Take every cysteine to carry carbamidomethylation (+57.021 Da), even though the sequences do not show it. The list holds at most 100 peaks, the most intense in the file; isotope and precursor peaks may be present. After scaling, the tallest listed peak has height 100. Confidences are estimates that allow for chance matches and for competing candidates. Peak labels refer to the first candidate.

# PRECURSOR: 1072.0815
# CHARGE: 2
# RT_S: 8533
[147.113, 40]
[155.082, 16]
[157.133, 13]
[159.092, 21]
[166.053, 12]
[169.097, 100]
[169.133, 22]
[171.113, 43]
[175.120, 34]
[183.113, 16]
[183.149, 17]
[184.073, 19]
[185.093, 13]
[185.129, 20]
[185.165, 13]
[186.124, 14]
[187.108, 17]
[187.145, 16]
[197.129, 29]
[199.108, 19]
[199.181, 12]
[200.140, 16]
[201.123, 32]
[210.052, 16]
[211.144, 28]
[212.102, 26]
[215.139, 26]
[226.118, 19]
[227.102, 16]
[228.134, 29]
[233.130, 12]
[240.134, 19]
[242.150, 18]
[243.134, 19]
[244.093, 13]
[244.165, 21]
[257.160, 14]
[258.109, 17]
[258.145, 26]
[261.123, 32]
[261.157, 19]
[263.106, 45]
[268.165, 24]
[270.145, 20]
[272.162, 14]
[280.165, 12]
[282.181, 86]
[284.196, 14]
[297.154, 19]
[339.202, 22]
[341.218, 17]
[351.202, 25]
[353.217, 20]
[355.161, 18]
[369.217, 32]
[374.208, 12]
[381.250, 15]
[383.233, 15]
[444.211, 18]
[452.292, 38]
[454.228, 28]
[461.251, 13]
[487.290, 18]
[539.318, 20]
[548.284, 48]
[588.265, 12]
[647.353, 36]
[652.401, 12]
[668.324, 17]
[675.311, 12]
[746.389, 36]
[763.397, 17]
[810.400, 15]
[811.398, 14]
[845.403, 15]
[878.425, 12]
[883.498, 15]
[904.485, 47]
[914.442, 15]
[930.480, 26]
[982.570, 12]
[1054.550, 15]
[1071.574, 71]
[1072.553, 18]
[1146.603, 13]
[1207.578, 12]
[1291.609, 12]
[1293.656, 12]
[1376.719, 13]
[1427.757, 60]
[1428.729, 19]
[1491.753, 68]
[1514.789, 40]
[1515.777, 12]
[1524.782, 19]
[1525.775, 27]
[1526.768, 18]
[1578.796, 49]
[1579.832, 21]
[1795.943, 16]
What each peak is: y1 (147.113) | y3 (461.251) | y4 (548.284) | y5 (647.353) | y8 (904.485) | y10 (1146.603) | y11 (1293.656) | y13 (1491.753) | y13^2+ (746.389) | y14 (1578.796) | y17^2+ (930.480) | b2 (171.113) | b3 (284.196) | b4 (381.250) | b5 (452.292) | b7 (652.401) | y2-H2O (257.160) | y2-NH3 (258.145) | y13-CH4SO (1427.757) | y14-CH4SO (1514.789) | internal ALS (272.162) | internal ALP (282.181) | internal ALPA (353.217) | internal PALS (369.217) | imm W (159.092)
Sequence: VALPALSPTM(+15.99)ELGTVVSWQK
Chance of being right: 0.99
Molecular formula: C97H159N23O29S
Monoisotopic mass: 2142.1395 Da
Matched intensity: 35%
Protein: Dihydrolipoyllysine-residue acetyltransferase component of pyruvate dehydrogenase complex, mitochondrial (dlat-1, Q19749)
Residues: 80-99
Measured neutral mass: 2142.148 Da

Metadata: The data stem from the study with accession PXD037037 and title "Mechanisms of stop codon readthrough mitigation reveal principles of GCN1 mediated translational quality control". Organisms in this study: Caenorhabditis elegans and Homo sapiens. enzyme=trypsin. Acquisition details: instrument Q Exactive HF, fragmentation HCD.